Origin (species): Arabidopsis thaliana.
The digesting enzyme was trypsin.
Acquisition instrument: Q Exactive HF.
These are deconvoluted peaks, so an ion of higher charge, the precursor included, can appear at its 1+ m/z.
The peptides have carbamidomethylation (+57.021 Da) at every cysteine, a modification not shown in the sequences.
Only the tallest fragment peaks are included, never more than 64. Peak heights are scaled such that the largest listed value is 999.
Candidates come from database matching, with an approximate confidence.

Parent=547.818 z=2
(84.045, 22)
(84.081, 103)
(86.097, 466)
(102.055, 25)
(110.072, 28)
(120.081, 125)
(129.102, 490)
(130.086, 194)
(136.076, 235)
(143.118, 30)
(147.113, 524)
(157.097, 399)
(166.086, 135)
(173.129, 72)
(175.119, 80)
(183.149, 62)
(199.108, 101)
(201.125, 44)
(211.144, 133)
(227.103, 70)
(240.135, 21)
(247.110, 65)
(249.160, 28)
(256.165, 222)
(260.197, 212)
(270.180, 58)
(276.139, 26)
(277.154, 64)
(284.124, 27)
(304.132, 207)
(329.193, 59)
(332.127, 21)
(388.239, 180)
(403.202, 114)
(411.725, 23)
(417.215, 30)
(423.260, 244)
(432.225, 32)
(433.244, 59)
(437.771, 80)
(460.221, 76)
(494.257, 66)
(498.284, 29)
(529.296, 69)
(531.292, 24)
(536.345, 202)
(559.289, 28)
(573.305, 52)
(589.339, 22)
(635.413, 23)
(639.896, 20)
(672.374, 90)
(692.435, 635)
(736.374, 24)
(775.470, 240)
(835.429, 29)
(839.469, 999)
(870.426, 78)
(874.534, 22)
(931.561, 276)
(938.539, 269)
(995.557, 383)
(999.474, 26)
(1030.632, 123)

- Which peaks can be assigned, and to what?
  147.113	y1 +K
260.197	y2 +L
423.260	y3 +Y
536.345	y4 +I
635.413	y5 +V
692.435	y6 +G
839.469	y7 +M[Oxidation]
938.539	y8 +V
995.557	y9 +G
498.284	y9^2
157.097	b2 +VG
256.165	b3 +V
403.202	b4 +M[Oxidation]
460.221	b5 +G
559.289	b6 +V
672.374	b7 +I
130.086	y1-NH3
775.470	y7-CH4SO
411.725	y7-NH3^2
874.534	y8-CH4SO
931.561	y9-CH4SO
129.102	a2
432.225	a5
531.292	a6
247.110	int VM[Oxidation]
249.160	int IY-CO
270.180	int GVI
277.154	int IY
304.132	int GVM[Oxidation]
417.215	int M[Oxidation]GVI
433.244	int GVIY
84.081	K-NH3 immonium
86.097	L/I immonium
136.076	Y immonium

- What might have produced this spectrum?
  VGVM[Oxidation]GVIYLK [very high]

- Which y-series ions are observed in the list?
  y1, y2, y3, y4, y5, y6, y7, y8 and y9.